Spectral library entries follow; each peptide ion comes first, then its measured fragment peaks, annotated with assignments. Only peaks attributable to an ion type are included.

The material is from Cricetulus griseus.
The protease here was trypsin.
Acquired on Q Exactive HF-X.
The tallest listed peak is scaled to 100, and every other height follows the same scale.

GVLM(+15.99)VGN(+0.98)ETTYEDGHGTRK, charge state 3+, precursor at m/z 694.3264
147.113 8 y1
157.097 17 b2
219.116 19 int(M(+15.99)V-CO)
247.110 9 int(M(+15.99)V)
261.127 35 int(LM(+15.99))
270.181 34 b3
302.098 5 int(GN(+0.98)E)
304.131 8 int(M(+15.99)VG)
328.186 7 y6^2
360.195 6 int(VLM(+15.99))
417.216 21 b4
452.287 11 b5-CH4SO
461.283 18 y4
531.754 6 y9^2
582.275 11 y10^2
598.343 7 y5
632.800 16 y11^2
642.293 5 y17^3
655.365 42 y6
672.993 9 precursor-CH4SO^3
673.326 13 precursor-CH4SO^3 M+1
697.321 19 y12^2
754.836 15 y13^2
770.392 20 y7
774.340 19 y14-H2O^2
783.345 100 y14^2
823.872 15 y15-H2O^2
832.879 84 y15^2
874.396 15 y16-CH4SO^2
897.391 6 y16-H2O^2
897.893 7 y16-NH3^2
899.433 22 y8
906.398 30 y16^2
930.941 8 y17-CH4SO^2
962.934 9 y17^2
1062.498 25 y9
1163.549 20 y10
1264.596 11 y11
1565.671 7 y14
Estimated probability: 99%

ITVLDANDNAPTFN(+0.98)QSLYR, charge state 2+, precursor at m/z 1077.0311
173.128 3 int(TV-CO)
175.119 10 y1
185.165 3 int(VL-CO)
187.144 3 a2
197.129 9 b2-H2O
201.124 6 int(TV)
213.160 2 int(VL)
215.140 8 b2
296.197 26 b3-H2O
301.117 2 int(DAN)
314.208 10 b3
328.185 5 int(VLD)
338.183 7 y2
399.297 3 a4
415.157 2 int(ANDN)
427.290 2 b4
429.236 4 int(TVLD)
451.265 3 y3
524.308 3 b5-H2O
538.300 7 y4
542.315 3 b5
666.358 22 y5
781.388 13 y6
842.426 3 b8
928.458 8 y7
939.444 3 b9-NH3
1010.478 3 b10-NH3
1027.505 7 b10
1029.509 5 y8
1108.551 4 y9-H2O
1109.537 4 y9-NH3
1126.553 100 y9
1197.592 21 y10
1294.605 3 y11-NH3
1311.634 22 y11
1426.662 16 y12
1523.685 5 y13-NH3
1540.706 22 y13
1594.720 4 y14-NH3
1611.741 16 y14
1709.750 6 y15-NH3
1726.771 21 y15
1839.852 6 y16
Estimated probability: 99%

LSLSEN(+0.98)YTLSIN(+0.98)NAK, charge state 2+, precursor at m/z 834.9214
129.103 12 y1-H2O
136.076 15 imm(Y)
147.113 13 y1
173.129 61 a2
183.113 21 b2-H2O
201.124 100 b2
217.082 17 int(SE)
218.150 29 y2
270.146 17 int(SLS-H2O)
288.155 16 int(SLS)
296.197 54 b3-H2O
332.109 27 int(SEN(+0.98))
332.193 16 y3
383.229 15 b4-H2O
401.241 9 b4
429.209 11 y4-H2O
430.192 11 y4-NH3
445.193 15 int(LSEN(+0.98))
447.220 65 y4
560.303 33 y5
645.310 9 b6
647.338 96 y6
861.471 72 y8
891.410 11 b8-H2O
1024.533 58 y9
1139.561 70 y10
1250.592 10 y11-H2O
1268.604 44 y11
1337.615 19 y12-H2O
1355.638 88 y12
1468.727 13 y13
1555.761 10 y14
Estimated probability: 90%
Close rivals: LSLSEN(+0.98)YTLSINN(+0.98)AK (confidence 5%)

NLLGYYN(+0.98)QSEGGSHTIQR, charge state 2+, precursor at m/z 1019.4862
175.119 50 y1
200.139 65 a2
228.134 71 b2
303.177 27 y2
334.176 13 int(LGY)
341.218 44 b3
398.240 23 b4
416.259 17 y3
517.309 29 y4
533.307 11 a5
561.299 12 b5
591.778 9 y11-NH3^2
654.368 26 y5
657.804 11 y12^2
739.336 24 y13^2
741.392 13 y6
798.424 20 y7
820.865 12 y14^2
821.364 15 y14^2 M+1
840.372 11 y15-H2O^2
849.380 44 y15^2
855.444 76 y8
896.908 11 y16-H2O^2
897.408 15 y16-NH3^2
905.925 45 y16^2
962.460 10 y17^2
967.448 11 b8
984.491 42 y9
1010.477 17 precursor-H2O^2
1010.979 26 precursor-NH3^2
1071.516 85 y10
1182.552 24 y11-NH3
1199.574 65 y11
1314.604 92 y12
1460.640 10 y13-NH3
1477.664 100 y13
1640.727 30 y14
1697.753 92 y15
1810.826 16 y16
Estimated probability: 99%